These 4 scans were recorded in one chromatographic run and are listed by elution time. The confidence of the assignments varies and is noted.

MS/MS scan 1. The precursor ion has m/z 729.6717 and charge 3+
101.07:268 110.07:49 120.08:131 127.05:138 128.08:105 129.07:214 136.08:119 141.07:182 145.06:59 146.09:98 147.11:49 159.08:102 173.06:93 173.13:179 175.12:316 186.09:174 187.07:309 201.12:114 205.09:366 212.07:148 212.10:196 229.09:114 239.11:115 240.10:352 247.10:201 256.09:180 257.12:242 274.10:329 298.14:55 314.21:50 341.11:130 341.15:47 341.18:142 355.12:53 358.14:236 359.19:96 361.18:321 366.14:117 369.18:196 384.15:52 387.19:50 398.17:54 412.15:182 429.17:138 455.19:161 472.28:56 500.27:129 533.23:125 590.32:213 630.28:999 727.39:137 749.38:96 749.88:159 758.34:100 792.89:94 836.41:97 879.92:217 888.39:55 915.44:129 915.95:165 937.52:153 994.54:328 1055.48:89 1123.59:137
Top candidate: N[Deamidated]GGQASSSPNYEGPLHSLQSR
Conf.: 80%
Lower-ranked matches: NGGQ[Deamidated]ASSSPNYEGPLHSLQSR 15%
Too few site-determining ions to place the modification firmly.
From protein: Transcription factor 4 (TCF4, P15884)
Assigned peaks (best match): y1 at 175.12, y5 at 590.32, y6 at 727.39, y8 at 937.52, y9 at 994.54, y10 at 1123.59, y13++ at 749.38, y14++ at 792.89, y15++ at 836.41, y16++ at 879.92, y17++ at 915.44, b2 at 173.06, b4 at 358.14, b5 at 429.17, b3-H2O at 212.07, b4-NH3 at 341.11, b5-NH3 at 412.15, a2 at 145.06, internal GQA at 257.12, immonium Q at 101.07, immonium H at 110.07, immonium Y at 136.08, y13++ iso1 at 749.88, y17++ iso1 at 915.95

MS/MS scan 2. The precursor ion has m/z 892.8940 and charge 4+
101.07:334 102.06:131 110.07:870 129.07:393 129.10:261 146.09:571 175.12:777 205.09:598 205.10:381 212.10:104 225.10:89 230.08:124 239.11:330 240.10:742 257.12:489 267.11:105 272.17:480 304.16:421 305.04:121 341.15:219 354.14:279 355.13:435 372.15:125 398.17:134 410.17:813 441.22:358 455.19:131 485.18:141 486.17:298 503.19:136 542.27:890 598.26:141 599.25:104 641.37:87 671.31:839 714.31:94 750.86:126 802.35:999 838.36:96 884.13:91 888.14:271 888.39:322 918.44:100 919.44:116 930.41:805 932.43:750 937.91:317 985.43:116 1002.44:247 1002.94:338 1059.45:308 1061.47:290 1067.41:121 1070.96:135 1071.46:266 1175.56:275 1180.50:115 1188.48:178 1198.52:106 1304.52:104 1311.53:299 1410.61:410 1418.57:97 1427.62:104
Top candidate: QQDMISHDELMVHEETVKNDEEQMETHER at M+1
Conf.: 90%
Bonds covered: 15 of 28
From protein: Zinc finger protein 148 (ZNF148, Q9UQR1)
Assigned peaks: y1 at 175.12, y2 at 304.16, y3 at 441.22, y4 at 542.27, y5 at 671.31, y6 at 802.35, y7 at 930.41, y8 at 1059.45, y9 at 1188.48, y15++ at 937.91, y16++ at 1002.44, y17++ at 1070.96, b2 at 257.12, b3 at 372.15, b4 at 503.19, b12 at 1427.62, b12++ at 714.31, b2-H2O at 239.11, b2-NH3 at 240.10, b3-H2O at 354.14, b3-NH3 at 355.13, b4-H2O at 485.18, b4-NH3 at 486.17, b5-H2O at 598.26, b5-NH3 at 599.25, b9-NH3 at 1067.41, b10-NH3 at 1180.50, b11-NH3 at 1311.53, b12-NH3 at 1410.61, b14-H2O++ at 838.36, b17-H2O++ at 1002.94, a1 at 101.07, p-H2O++++ at 888.14, p-NH3++++ at 888.39, internal SH at 225.10, internal ND at 230.08, internal HE at 267.11, immonium E at 102.06, immonium H at 110.07, y17++ iso1 at 1071.46

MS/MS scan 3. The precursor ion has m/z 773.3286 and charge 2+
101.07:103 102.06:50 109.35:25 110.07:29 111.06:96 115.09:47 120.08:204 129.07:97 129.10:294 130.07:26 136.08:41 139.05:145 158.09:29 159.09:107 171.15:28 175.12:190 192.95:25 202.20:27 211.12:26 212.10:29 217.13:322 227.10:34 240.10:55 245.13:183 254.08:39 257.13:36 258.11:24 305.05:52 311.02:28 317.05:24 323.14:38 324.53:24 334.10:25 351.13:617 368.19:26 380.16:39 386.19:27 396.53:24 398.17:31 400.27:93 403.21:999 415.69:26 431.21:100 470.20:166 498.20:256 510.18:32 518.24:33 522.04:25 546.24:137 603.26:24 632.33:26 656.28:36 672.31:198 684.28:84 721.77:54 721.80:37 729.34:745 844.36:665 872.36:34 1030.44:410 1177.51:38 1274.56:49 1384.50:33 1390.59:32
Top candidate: [Acetyl]-GGDPFWDGPGDPMR
Conf.: 99%
Bonds covered: 9 of 13
From protein: Serine/threonine-protein phosphatase 1 regulatory subunit 10 (PPP1R10, Q96QC0)
Assigned peaks: y1 at 175.12, y3 at 403.21, y4 at 518.24, y6 at 672.31, y7 at 729.34, y8 at 844.36, y9 at 1030.44, y10 at 1177.51, y11 at 1274.56, y1-NH3 at 158.09, y3-NH3 at 386.19, b2-H2O at 139.05, b3-H2O at 254.08, b4-H2O at 351.13, b5-H2O at 498.20, b6-H2O at 684.28, a2 at 129.07, internal GPG at 212.10, internal PF-CO at 217.13, internal PF at 245.13, internal PFW at 431.21, internal DPFW at 546.24, internal PFWDG at 603.26, immonium F at 120.08, immonium W at 159.09

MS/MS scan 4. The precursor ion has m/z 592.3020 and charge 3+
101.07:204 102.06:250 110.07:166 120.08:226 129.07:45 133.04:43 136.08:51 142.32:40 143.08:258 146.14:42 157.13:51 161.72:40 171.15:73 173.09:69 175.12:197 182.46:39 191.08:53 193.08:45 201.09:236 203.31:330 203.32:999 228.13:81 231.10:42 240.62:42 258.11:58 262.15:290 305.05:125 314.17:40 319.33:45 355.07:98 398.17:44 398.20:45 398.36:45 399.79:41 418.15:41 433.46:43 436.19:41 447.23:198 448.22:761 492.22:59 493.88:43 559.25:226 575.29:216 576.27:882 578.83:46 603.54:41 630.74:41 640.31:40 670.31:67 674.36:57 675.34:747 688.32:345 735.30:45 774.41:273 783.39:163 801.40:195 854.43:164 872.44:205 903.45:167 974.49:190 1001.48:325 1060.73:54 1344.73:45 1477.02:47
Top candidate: TSQEELLAEVVQGQ[Deamidated]SR
Conf.: 90%
Lower-ranked matches: TSQEELLAEVVQ[Deamidated]GQSR 10%
Too few site-determining ions to place the modification firmly.
Bonds covered: 9 of 15
From protein: Zinc finger CCCH domain-containing protein 14 (ZC3H14, Q6PJT7)
Assigned peaks (best match): y1 at 175.12, y2 at 262.15, y4 at 448.22, y5 at 576.27, y6 at 675.34, y7 at 774.41, y8 at 903.45, y9 at 974.49, b6 at 688.32, b7 at 801.40, b8 at 872.44, b9 at 1001.48, y5-NH3 at 559.25, b6-H2O at 670.31, b7-H2O at 783.39, b8-H2O at 854.43, internal AE-CO at 173.09, internal AE at 201.09, internal VQ at 228.13, internal QE at 258.11, internal LAE at 314.17, immonium Q at 101.07, immonium E at 102.06

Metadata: This one is from Homo sapiens. Experimental condition: strain: U2OS; material: cells; method: Q Exactive HF; fraction: F1. Digestion: trypsin. The fragmentation method was HCD.